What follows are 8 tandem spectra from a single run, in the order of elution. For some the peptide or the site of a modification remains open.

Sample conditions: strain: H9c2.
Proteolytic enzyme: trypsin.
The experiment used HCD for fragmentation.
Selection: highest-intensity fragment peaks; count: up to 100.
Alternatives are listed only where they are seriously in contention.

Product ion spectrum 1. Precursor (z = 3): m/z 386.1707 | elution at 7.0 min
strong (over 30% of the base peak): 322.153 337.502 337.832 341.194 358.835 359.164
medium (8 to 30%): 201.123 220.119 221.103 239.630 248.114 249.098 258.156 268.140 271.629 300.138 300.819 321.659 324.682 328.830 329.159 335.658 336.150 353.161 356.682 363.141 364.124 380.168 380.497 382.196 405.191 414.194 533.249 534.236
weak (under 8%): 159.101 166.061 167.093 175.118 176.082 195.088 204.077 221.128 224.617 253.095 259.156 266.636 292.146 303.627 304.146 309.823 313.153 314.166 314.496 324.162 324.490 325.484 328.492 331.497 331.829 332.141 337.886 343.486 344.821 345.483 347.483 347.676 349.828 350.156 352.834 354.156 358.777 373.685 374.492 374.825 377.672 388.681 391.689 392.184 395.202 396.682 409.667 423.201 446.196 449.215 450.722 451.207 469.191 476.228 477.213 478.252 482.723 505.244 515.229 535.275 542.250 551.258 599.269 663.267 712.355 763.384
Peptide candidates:
- QHDLGHM[Oxidation]M[Oxidation]R | firm
Molecular formula: C45H73N17O15S2
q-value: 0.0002
Interpreted peaks:
m/z 175.118: y1
m/z 248.114: b2-H2O
m/z 249.098: b2-NH3
m/z 258.156: y2-CH4SO
m/z 271.629: y4-CH4SO++
m/z 300.138: y5-CH4SO++
m/z 303.627: y4++
m/z 304.146: y2-H2O
m/z 322.153: y2
m/z 332.141: y5++
m/z 335.658: b6-H2O++
m/z 336.150: b6-NH3++
m/z 343.486: y8+++
m/z 353.161: a3
m/z 356.682: y6-CH4SO++
m/z 363.141: b3-H2O
m/z 364.124: b3-NH3
m/z 380.168: p-H2O+++
m/z 380.497: p-NH3+++
m/z 388.681: y6++
m/z 405.191: y3-CH4SO
m/z 409.667: b7-NH3++
m/z 414.194: y7-CH4SO++
m/z 423.201: HDLG internal
m/z 446.196: y7++
m/z 469.191: y3
m/z 476.228: b4-H2O
m/z 477.213: b4-NH3
m/z 533.249: b5-H2O
m/z 534.236: b5-NH3
m/z 542.250: y4-CH4SO
m/z 551.258: b5
m/z 599.269: y5-CH4SO
m/z 663.267: y5
m/z 712.355: y6-CH4SO

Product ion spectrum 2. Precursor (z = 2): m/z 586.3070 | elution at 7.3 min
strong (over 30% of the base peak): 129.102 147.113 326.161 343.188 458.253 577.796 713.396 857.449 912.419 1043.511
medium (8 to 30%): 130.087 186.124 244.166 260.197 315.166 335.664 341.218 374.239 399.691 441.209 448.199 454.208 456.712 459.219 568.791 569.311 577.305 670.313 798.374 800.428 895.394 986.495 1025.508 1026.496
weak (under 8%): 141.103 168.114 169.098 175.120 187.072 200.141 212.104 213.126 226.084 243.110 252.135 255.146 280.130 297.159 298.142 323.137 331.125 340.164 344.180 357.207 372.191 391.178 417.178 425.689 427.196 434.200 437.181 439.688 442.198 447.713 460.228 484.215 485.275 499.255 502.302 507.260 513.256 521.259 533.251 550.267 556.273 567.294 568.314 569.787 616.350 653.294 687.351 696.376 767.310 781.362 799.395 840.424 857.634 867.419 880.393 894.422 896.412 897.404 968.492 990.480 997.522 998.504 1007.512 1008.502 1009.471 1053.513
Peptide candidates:
- GKDTPGGGGANLK | fair
Interpreted peaks:
m/z 129.102: y1-H2O
m/z 130.087: y1-NH3
m/z 147.113: y1
m/z 168.114: b2-H2O
m/z 169.098: b2-NH3
m/z 186.124: b2
m/z 212.104: PGG internal
m/z 243.110: GAN internal
m/z 260.197: y2
m/z 298.142: b7-H2O++
m/z 335.664: b8++
m/z 374.239: y3
m/z 391.178: b10-NH3++
m/z 399.691: b10++
m/z 447.713: b11-H2O++
m/z 448.199: b11-NH3++
m/z 456.712: b11++
m/z 485.275: y5-NH3
m/z 499.255: b5
m/z 502.302: y5
m/z 513.256: b12++
m/z 556.273: b6
m/z 577.305: p-H2O++
m/z 577.796: p-NH3++
m/z 616.350: y7
m/z 653.294: b8-NH3
m/z 670.313: b8
m/z 798.374: b10
m/z 895.394: b11-NH3
m/z 912.419: b11
m/z 968.492: y11-H2O
m/z 986.495: y11
m/z 1025.508: b12

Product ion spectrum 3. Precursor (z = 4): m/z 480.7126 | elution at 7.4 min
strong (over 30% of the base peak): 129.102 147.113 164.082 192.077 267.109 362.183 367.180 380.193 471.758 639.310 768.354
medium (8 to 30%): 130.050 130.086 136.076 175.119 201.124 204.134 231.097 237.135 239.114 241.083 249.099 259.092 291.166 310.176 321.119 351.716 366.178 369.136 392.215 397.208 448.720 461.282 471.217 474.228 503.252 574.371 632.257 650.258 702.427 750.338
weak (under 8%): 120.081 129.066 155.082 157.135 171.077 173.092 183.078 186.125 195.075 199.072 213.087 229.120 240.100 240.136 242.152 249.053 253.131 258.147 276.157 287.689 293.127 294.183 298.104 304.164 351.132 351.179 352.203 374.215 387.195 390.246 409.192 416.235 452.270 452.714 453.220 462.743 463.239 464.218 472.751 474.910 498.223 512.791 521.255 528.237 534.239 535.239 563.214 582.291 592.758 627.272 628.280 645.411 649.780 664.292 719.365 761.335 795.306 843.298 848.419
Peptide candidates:
- HEAEKPEM[Oxidation]SENTETSGK | firm
Molecular formula: C76H122N22O34S
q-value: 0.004
Interpreted peaks:
m/z 129.102: y1-H2O
m/z 130.086: y1-NH3
m/z 147.113: y1
m/z 186.125: y2-H2O
m/z 204.134: y2
m/z 239.114: a2
m/z 249.099: b2-H2O
m/z 267.109: b2
m/z 291.166: y3
m/z 392.215: y4
m/z 503.252: y5-H2O
m/z 521.255: y5

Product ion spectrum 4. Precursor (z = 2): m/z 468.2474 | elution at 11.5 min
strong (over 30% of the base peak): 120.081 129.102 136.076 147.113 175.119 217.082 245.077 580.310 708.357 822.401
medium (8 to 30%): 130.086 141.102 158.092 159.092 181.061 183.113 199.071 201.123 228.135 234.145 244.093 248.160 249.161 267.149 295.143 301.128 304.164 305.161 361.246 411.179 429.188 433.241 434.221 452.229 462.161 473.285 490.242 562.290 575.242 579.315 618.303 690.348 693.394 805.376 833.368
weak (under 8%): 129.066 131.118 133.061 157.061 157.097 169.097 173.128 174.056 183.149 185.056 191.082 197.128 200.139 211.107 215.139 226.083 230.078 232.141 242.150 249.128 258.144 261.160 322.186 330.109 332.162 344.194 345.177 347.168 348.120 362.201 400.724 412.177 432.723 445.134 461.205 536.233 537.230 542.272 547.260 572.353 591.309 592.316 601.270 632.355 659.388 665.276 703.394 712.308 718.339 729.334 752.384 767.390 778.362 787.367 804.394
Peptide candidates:
- ESMINTIK | tentative
- LNQLYER | speculative
Interpreted peaks (first sequence):
m/z 129.102: y1-H2O
m/z 130.086: y1-NH3
m/z 147.113: y1
m/z 199.071: b2-H2O
m/z 217.082: b2
m/z 330.109: b3-H2O
m/z 348.120: b3
m/z 361.246: y3
m/z 461.205: b4
m/z 575.242: b5

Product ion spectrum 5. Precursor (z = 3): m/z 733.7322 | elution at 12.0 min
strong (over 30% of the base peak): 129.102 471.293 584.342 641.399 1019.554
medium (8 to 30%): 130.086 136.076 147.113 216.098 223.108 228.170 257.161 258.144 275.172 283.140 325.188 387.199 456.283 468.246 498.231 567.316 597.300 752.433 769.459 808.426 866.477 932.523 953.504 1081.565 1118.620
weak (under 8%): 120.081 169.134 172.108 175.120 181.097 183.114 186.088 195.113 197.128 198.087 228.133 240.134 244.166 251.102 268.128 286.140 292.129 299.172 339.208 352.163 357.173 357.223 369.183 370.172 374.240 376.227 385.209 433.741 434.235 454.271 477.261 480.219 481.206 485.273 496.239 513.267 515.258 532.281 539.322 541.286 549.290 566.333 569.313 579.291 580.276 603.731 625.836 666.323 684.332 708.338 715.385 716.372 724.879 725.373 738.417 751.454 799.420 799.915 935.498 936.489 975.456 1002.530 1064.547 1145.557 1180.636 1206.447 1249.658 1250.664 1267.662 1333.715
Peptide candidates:
- VKEVQPGQSQVSYQGLPVQK | firm
Molecular formula: C97H159N27O31
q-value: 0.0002
Interpreted peaks:
m/z 129.102: y1-H2O
m/z 130.086: y1-NH3
m/z 136.076: imm Y
m/z 147.113: y1
m/z 169.134: PV-CO internal
m/z 186.088: GQ internal
m/z 197.128: PV internal
m/z 198.087: QS-H2O internal
m/z 216.098: QS internal
m/z 223.108: SY-CO internal
m/z 228.133: VQ internal
m/z 228.170: b2
m/z 251.102: SY internal
m/z 257.161: y2-H2O
m/z 258.144: y2-NH3
m/z 275.172: y2
m/z 283.140: QPG internal
m/z 292.129: YQ internal
m/z 299.172: QGL internal
m/z 325.188: VQP internal
m/z 370.172: PGQS internal
m/z 374.240: y3
m/z 433.741: b8++
m/z 454.271: y4-NH3
m/z 456.283: b4
m/z 471.293: y4
m/z 477.261: b9++
m/z 485.273: KEVQ internal
m/z 498.231: PGQSQ internal
m/z 532.281: b10-H2O++
m/z 541.286: b10++
m/z 566.333: b5-H2O
m/z 567.316: b5-NH3
m/z 584.342: b5
m/z 597.300: PGQSQV internal
m/z 641.399: y6
m/z 738.417: b7
m/z 752.433: y7-NH3
m/z 769.459: y7
m/z 799.420: y15-H2O++
m/z 799.915: y15-NH3++
m/z 808.426: y15++
m/z 866.477: b8
m/z 932.523: y8
m/z 935.498: b9-H2O
m/z 936.489: b9-NH3
m/z 953.504: b9
m/z 1002.530: y9-NH3
m/z 1019.554: y9
m/z 1064.547: b10-NH3
m/z 1081.565: b10
m/z 1118.620: y10
m/z 1180.636: b11
m/z 1249.658: b12-H2O
m/z 1250.664: b12-H2O isotope
m/z 1267.662: b12
m/z 1333.715: y12

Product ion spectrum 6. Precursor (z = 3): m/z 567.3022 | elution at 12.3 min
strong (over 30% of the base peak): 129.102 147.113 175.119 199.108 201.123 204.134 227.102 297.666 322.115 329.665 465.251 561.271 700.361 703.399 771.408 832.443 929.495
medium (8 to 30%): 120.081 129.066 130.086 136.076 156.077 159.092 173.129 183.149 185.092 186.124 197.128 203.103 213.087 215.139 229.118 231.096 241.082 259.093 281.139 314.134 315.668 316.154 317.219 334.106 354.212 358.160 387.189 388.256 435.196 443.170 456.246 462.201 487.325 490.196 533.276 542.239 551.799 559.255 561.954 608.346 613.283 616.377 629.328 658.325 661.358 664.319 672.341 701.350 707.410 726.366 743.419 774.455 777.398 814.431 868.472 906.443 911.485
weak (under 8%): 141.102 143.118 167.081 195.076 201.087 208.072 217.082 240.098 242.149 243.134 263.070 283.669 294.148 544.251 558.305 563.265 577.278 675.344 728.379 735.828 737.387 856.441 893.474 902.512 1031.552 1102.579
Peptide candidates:
- VKDM[Oxidation]APLPESEVALGK | firm
Molecular formula: C74H126N18O25S
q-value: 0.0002
Interpreted peaks:
m/z 129.102: y1-H2O
m/z 130.086: y1-NH3
m/z 147.113: y1
m/z 186.124: y2-H2O
m/z 204.134: y2
m/z 242.149: ALG internal
m/z 281.139: b5++
m/z 314.134: PES internal
m/z 317.219: y3
m/z 329.665: b6++
m/z 334.106: DM[Oxidation]A internal
m/z 387.189: SEVA internal
m/z 388.256: y4
m/z 456.246: y9-H2O++
m/z 462.201: KDM[Oxidation]A internal
m/z 465.251: y9++
m/z 487.325: y5
m/z 533.276: a5
m/z 561.271: b5
m/z 613.283: PESEVA internal
m/z 658.325: b6
m/z 703.399: y7
m/z 707.410: b7-CH4SO
m/z 771.408: b7
m/z 777.398: b15++
m/z 814.431: y8-H2O
m/z 832.443: y8
m/z 911.485: y9-H2O
m/z 929.495: y9

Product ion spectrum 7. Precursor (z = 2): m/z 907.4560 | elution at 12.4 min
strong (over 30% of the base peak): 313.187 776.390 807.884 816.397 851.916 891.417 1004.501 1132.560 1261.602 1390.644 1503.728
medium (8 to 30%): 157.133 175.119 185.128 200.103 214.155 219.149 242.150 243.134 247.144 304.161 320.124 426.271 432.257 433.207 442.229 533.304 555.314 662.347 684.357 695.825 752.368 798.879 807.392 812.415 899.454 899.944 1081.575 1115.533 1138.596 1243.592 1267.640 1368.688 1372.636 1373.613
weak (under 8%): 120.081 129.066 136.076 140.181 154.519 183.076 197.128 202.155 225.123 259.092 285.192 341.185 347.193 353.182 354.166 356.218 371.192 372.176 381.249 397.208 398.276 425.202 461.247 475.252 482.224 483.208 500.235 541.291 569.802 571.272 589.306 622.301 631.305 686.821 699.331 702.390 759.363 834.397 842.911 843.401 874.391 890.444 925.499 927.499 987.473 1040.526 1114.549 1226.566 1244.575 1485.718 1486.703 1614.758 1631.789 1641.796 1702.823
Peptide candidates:
- FVAQTEGPGPQLQAQSR | good
Molecular formula: C78H124N24O26
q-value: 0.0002
Interpreted peaks:
m/z 120.081: imm F
m/z 175.119: y1
m/z 219.149: a2
m/z 247.144: b2
m/z 461.247: y4
m/z 541.291: y10++
m/z 569.802: y11++
m/z 589.306: y5
m/z 702.390: y6
m/z 927.499: y8
m/z 1081.575: y10
m/z 1138.596: y11
m/z 1267.640: y12
m/z 1368.688: y13

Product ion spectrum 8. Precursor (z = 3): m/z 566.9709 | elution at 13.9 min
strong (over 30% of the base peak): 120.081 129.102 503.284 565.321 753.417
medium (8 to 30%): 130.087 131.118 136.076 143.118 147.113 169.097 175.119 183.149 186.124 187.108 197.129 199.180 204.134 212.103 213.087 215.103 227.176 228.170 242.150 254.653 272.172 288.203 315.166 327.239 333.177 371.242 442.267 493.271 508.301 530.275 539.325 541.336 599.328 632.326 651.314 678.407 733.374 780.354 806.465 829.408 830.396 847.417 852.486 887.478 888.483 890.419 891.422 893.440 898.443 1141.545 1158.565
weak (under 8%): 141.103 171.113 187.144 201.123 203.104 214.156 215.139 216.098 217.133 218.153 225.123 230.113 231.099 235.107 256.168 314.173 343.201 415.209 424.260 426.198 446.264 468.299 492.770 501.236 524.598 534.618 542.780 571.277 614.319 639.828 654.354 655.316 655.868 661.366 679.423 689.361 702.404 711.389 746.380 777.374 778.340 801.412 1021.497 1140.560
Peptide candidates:
- VDVKVPDVNTEGLEGK | firm
Molecular formula: C73H123N19O27
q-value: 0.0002
Interpreted peaks:
m/z 129.102: y1-H2O
m/z 130.087: y1-NH3
m/z 147.113: y1
m/z 186.124: y2-H2O
m/z 187.108: a2
m/z 204.134: y2
m/z 215.103: b2
m/z 314.173: b3
m/z 315.166: y3-H2O
m/z 327.239: VKV internal
m/z 333.177: y3
m/z 343.201: DVK internal
m/z 415.209: y8-H2O++
m/z 424.260: b4-H2O
m/z 426.198: PDVN internal
m/z 442.267: b4
m/z 446.264: y4
m/z 503.284: y5
m/z 541.336: b5
m/z 571.277: y11-NH3++
m/z 614.319: y6-H2O
m/z 632.326: y6
m/z 733.374: y7
m/z 753.417: b7
m/z 829.408: y8-H2O
m/z 830.396: y8-NH3
m/z 847.417: y8
m/z 852.486: b8
m/z 1140.560: y11-H2O
m/z 1141.545: y11-NH3
m/z 1158.565: y11